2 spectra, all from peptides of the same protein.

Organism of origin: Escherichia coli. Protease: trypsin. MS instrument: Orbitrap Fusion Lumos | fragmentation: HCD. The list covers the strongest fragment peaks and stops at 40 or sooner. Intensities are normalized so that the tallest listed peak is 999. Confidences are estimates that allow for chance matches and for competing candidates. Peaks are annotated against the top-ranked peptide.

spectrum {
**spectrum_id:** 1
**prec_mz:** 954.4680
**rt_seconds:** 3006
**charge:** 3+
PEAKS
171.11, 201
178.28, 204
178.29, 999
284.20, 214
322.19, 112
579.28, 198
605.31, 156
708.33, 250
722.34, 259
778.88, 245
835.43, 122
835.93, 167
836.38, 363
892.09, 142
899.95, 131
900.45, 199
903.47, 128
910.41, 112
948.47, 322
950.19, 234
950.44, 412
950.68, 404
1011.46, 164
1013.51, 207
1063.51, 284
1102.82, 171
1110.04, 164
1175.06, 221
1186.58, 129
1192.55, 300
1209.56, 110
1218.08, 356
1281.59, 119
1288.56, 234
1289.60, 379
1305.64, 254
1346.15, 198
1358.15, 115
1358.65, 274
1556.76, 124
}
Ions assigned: 579.28 y5, 708.33 y6, 836.38 y7, 1063.51 y9, 1192.55 y10, 1305.64 y11, 1110.04 y19^2, 1218.08 y21^2, 1289.60 y22^2, 1346.15 y23^2, 171.11 b2, 284.20 b3, 722.34 b13^2, 1556.76 b14, 778.88 b14^2, 835.43 b15^2, 899.95 b16^2, 1013.51 b18^2, 1358.15 b24^2, 900.45 y15-H2O^2, 1209.56 y21-NH3^2, 948.47 precursor-H2O^3, 835.93 b15^2 iso1, 1358.65 b24^2 iso1
Match: AVIE[Methyl]SENSAERDQLLENLQEGM[Oxidation]EVK (highly likely)

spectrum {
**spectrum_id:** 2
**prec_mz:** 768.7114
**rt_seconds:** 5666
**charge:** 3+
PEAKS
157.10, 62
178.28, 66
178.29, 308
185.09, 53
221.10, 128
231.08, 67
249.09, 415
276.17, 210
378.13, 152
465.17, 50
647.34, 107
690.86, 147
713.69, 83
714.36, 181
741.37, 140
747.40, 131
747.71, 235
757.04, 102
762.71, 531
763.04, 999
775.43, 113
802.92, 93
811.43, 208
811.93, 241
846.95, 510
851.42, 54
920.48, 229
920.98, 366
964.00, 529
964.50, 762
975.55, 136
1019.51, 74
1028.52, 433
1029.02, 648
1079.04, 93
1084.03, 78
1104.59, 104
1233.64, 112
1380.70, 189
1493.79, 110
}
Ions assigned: 276.17 y2, 647.34 y5, 775.43 y6, 975.55 y8, 1104.59 y9, 1233.64 y10, 1380.70 y11, 690.86 y11^2, 1493.79 y12, 747.40 y12^2, 811.43 y13^2, 846.95 y14^2, 920.48 y15^2, 964.00 y16^2, 1028.52 y17^2, 1079.04 y18^2, 249.09 b2, 378.13 b3, 465.17 b4, 802.92 y13-NH3^2, 1019.51 y17-H2O^2, 185.09 b2-CH4SO, 231.08 b2-H2O, 221.10 a2, 762.71 precursor-H2O^3, 763.04 precursor-NH3^3, 811.93 y13^2 iso1, 920.98 y15^2 iso1, 964.50 y16^2 iso1, 1029.02 y17^2 iso1
Match: M[Oxidation]TESFAQLFEESLKEIETR (almost certain)

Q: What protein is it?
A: Small ribosomal subunit protein bS1 (rpsA, P0AG69).

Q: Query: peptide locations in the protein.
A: MTESFAQLFEESLKEIETR (1-19), AVIESENSAERDQLLENLQEGMEVK (172-196).

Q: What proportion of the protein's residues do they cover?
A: They cover 8% of the protein, 44 of its 557 residues.